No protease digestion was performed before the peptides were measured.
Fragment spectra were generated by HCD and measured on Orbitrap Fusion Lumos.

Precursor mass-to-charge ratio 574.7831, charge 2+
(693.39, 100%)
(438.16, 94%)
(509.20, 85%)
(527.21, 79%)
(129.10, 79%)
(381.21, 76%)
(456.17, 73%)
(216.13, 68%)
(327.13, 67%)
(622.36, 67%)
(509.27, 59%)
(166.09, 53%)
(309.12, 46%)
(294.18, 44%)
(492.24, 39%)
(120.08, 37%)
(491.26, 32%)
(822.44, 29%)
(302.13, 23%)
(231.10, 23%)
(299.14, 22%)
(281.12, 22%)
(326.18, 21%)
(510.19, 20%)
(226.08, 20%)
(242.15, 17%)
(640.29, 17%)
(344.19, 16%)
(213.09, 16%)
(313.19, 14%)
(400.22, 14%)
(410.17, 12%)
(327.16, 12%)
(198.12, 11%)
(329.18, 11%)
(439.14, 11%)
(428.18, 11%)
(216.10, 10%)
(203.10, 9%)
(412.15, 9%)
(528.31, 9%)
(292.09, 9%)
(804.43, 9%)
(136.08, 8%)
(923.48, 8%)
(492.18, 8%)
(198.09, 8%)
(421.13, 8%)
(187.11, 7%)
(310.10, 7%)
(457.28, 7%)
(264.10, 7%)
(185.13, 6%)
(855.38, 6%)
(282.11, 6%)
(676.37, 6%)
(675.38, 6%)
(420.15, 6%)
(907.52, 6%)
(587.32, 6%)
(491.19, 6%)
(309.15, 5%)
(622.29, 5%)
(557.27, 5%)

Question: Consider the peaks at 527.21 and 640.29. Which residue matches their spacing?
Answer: A difference of 113.08 is observed; it matches leucine or isoleucine (L/I), residue mass 113.08.

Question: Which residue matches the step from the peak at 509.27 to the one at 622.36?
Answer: The two peaks differ by 113.09; this matches leucine or isoleucine (L/I), residue mass 113.08.

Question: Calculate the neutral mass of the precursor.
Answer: Take the m/z, subtract 1.00728, multiply what remains by 2, and you get 1147.552 Da.

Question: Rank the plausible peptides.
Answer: [Gln->pyro-Glu]-QNTEALQSKF (prob. 99%)

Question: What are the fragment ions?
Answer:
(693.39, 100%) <y6>
(438.16, 94%) <b4-H2O>
(509.20, 85%) <b5-H2O>
(527.21, 79%) <b5>
(129.10, 79%) <?>
(381.21, 76%) <y3>
(456.17, 73%) <b4>
(216.13, 68%) <internal-SK>
(327.13, 67%) <b3>
(622.36, 67%) <y5>
(509.27, 59%) <y4>
(166.09, 53%) <y1>
(309.12, 46%) <b3-H2O>
(294.18, 44%) <y2>
(492.24, 39%) <b9++>
(120.08, 37%) <imm F>
(491.26, 32%) <y4-H2O>
(822.44, 29%) <y7>
(302.13, 23%) <internal-TEA>
(231.10, 23%) <internal-TE>
(299.14, 22%) <a3>
(281.12, 22%) <?>
(326.18, 21%) <internal-QSK-H2O>
(510.19, 20%) <b5-NH3>
(226.08, 20%) <b2>
(242.15, 17%) <internal-LQ>
(640.29, 17%) <b6>
(344.19, 16%) <internal-QSK>
(213.09, 16%) <internal-TE-H2O>
(313.19, 14%) <internal-ALQ>
(400.22, 14%) <internal-ALQS>
(410.17, 12%) <?>
(327.16, 12%) <?>
(198.12, 11%) <internal-SK-H2O>
(329.18, 11%) <internal-LQS>
(439.14, 11%) <b4-NH3>
(428.18, 11%) <a4>
(216.10, 10%) <internal-NT>
(203.10, 9%) <internal-TE-CO>
(412.15, 9%) <?>
(528.31, 9%) <?>
(292.09, 9%) <?>
(804.43, 9%) <y7-H2O>
(136.08, 8%) <?>
(923.48, 8%) <y8>
(492.18, 8%) <?>
(198.09, 8%) <a2>
(421.13, 8%) <?>
(187.11, 7%) <?>
(310.10, 7%) <b3-NH3>
(457.28, 7%) <internal-LQSK>
(264.10, 7%) <?>
(185.13, 6%) <internal-AL>
(855.38, 6%) <b8>
(282.11, 6%) <?>
(676.37, 6%) <y6-NH3>
(675.38, 6%) <y6-H2O>
(420.15, 6%) <?>
(907.52, 6%) <?>
(587.32, 6%) <?>
(491.19, 6%) <?>
(309.15, 5%) <?>
(622.29, 5%) <b6-H2O>
(557.27, 5%) <?>

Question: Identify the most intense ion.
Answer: That peak, m/z 693.39, is y6: the last 6 residues (ALQSKF), charge 1+.

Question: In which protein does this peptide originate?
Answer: 2,4-dienoyl-CoA reductase [(3E)-enoyl-CoA-producing], mitochondrial (DECR1, Q16698), residues 34 to 43.

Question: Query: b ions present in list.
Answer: b2, b3, b4, b5, b6, b8 and b9.